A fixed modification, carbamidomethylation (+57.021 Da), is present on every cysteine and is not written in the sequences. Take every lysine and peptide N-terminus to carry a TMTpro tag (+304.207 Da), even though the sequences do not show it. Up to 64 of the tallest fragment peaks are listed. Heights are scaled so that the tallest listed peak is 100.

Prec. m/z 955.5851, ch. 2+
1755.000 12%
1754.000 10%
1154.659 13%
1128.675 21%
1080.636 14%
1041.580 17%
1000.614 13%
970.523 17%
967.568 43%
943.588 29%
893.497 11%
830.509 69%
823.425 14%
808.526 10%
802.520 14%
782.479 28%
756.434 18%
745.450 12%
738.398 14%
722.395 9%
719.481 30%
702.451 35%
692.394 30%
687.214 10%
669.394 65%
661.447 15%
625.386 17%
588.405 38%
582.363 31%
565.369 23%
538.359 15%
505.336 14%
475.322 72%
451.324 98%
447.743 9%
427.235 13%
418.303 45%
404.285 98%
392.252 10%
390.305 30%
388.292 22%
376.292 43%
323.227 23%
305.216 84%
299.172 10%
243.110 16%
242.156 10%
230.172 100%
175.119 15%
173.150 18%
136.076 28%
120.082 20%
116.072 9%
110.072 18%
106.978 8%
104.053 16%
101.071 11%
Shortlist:
1. VALNQIGQISMK (prob. 0.90)
Formula: C72[13C]14H150N18[15N]4O23S; Share of listed intensity explained: 55%; Backbone bonds with an ion: 11 of 11; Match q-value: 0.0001; Source protein: Ribosome-recycling factor, mitochondrial (Mrrf, Q9D6S7); Position in protein: 128-139
Marked peaks:
1755.000 12% ?
1754.000 10% ?
1154.659 13% ?
1128.675 21% b8
1080.636 14% y7
1041.580 17% ?
1000.614 13% b7
970.523 17% ?
967.568 43% y6
943.588 29% b6
893.497 11% ?
830.509 69% b5
823.425 14% ?
808.526 10% ?
802.520 14% ?
782.479 28% y4
756.434 18% ?
745.450 12% ?
738.398 14% ?
722.395 9% ?
719.481 30% ?
702.451 35% b4
692.394 30% ?
687.214 10% ?
669.394 65% y3
661.447 15% ?
625.386 17% ?
588.405 38% b3
582.363 31% y2
565.369 23% ?
538.359 15% ?
505.336 14% ?
475.322 72% b2
451.324 98% y1
447.743 9% ?
427.235 13% internal-ALNQ
418.303 45% ?
404.285 98% b1
392.252 10% ?
390.305 30% ?
388.292 22% ?
376.292 43% a1
323.227 23% ?
305.216 84% cleaved tag
299.172 10% internal-ALN
243.110 16% internal-NQ
242.156 10% ?
230.172 100% ?
175.119 15% ?
173.150 18% ?
136.076 28% ?
120.082 20% ?
116.072 9% ?
110.072 18% ?
106.978 8% ?
104.053 16% imm(M)
101.071 11% imm(Q)

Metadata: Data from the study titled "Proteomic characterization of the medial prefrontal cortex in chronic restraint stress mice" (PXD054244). Species: Mus musculus. The digestion used trypsin. Analysis was carried out on Orbitrap Fusion Lumos.